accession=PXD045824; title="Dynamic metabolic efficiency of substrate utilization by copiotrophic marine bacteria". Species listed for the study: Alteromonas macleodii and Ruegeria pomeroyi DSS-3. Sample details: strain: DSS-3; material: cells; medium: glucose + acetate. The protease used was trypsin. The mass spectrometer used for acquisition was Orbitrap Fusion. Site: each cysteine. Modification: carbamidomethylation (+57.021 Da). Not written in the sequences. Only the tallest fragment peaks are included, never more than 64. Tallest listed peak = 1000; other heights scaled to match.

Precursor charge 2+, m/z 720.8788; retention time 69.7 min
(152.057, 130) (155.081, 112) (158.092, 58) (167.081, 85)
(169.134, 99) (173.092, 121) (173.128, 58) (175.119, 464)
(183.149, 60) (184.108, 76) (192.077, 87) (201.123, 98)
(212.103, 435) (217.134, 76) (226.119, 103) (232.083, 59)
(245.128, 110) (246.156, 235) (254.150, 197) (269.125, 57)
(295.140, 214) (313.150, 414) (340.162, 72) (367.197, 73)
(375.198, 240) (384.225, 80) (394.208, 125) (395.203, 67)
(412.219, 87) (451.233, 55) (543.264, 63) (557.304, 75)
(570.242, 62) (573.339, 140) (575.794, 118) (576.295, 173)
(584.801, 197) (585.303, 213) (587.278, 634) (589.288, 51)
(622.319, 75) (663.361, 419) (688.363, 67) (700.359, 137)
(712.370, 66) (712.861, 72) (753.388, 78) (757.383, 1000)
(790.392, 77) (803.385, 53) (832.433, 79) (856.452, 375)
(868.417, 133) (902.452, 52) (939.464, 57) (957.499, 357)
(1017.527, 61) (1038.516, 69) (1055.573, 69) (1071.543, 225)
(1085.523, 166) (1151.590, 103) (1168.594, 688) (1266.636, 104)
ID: DLGPRVDDAVIDR
Chance of being right: 95%
Alternative assignments: none in contention
Precursor mass error: +4.3 ppm | Taxon: Ruegeria pomeroyi | Neutral mass: 1439.743 Da | Order not fixed by the main ion series: L2-R5
Interpreted peaks:
158.092 y1-NH3
175.119 y1
201.123 a2
573.339 y5
576.295 b11++
663.361 y12++
688.363 y6
712.370 precursor-NH3++
753.388 b7
803.385 y7
868.417 b8
902.452 y8
939.464 b9
1038.516 b10
1151.590 b11
1266.636 b12
Likely co-fragmented peptide: ATVPNTVGLPDEAR (2+, m/z 720.38): b2 173.092, y2 246.156, y3 375.198, y5 587.278, y6 700.359, y7 757.383, y8 856.452, y9 957.499, y10 1071.543, y11 1168.594